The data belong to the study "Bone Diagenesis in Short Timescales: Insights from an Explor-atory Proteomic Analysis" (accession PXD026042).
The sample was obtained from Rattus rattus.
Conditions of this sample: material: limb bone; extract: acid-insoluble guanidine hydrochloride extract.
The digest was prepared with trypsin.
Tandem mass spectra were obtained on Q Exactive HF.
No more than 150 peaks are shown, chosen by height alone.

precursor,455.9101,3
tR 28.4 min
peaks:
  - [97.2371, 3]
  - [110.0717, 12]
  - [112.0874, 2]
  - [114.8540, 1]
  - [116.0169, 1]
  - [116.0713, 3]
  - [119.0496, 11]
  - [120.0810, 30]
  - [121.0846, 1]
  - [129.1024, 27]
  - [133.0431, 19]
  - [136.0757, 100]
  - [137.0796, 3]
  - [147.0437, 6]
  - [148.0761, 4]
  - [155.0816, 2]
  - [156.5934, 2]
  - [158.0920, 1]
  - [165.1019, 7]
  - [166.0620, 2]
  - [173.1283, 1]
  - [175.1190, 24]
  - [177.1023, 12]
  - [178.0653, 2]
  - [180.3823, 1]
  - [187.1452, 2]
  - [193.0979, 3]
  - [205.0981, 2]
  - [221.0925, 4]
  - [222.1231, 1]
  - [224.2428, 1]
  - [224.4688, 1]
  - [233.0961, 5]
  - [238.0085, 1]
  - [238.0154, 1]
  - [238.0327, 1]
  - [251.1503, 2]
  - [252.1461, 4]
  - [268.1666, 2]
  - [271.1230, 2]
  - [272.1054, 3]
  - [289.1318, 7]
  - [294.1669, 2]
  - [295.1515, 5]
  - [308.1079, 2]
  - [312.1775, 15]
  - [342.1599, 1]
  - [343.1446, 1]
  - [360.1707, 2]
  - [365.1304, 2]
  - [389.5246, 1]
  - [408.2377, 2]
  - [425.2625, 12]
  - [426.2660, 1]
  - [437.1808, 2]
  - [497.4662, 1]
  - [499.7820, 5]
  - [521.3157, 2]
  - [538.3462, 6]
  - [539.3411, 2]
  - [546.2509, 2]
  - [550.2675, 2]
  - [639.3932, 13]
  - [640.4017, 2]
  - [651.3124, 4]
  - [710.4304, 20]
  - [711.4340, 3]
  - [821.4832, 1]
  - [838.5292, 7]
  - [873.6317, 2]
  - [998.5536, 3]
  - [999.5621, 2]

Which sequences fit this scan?
YGFC[+57.0215]KATLIHR (confident, 99%)

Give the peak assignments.
110.0717 is imm(H) | 112.0874 is imm(R-NH3) | 120.0810 is imm(F) | 121.0846 is imm(F) 13C | 133.0431 is imm(C(cam)) | 136.0757 is imm(Y) | 137.0796 is imm(Y) 13C | 156.5934 is y_2 2+ | 158.0920 is y_1-NH3 | 175.1190 is y_1 | 177.1023 is internal-GF-CO | 193.0979 is a_2 | 205.0981 is internal-GF | 221.0925 is b_2 | 251.1503 is internal-IH | 289.1318 is internal-C[+57.0215]K | 294.1669 is y_2-H2O | 295.1515 is y_2-NH3 | 308.1079 is internal-FC[+57.0215] | 312.1775 is y_2 | 360.1707 is internal-C[+57.0215]KA | 365.1304 is internal-GFC[+57.0215] | 408.2377 is y_3-NH3 | 425.2625 is y_3 | 426.2660 is y_3 13C | 499.7820 is y_8 2+ | 521.3157 is y_4-NH3 | 538.3462 is y_4 | 639.3932 is y_5 | 640.4017 is y_5 13C | 710.4304 is y_6 | 711.4340 is y_6 13C | 838.5292 is y_7 | 998.5536 is y_8 | 999.5621 is y_8 13C

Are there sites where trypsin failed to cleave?
The missed-cleavage count is 1, with no cut after K5.

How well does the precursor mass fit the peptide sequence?
Calculated m/z: 455.9081; error: +4.5 ppm.

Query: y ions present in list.
y1, y2, y3, y4, y5, y6, y7 and y8.

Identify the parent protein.
Alpha-2-HS-glycoprotein (Ahsg, P24090, Rattus norvegicus), residues 227 to 237.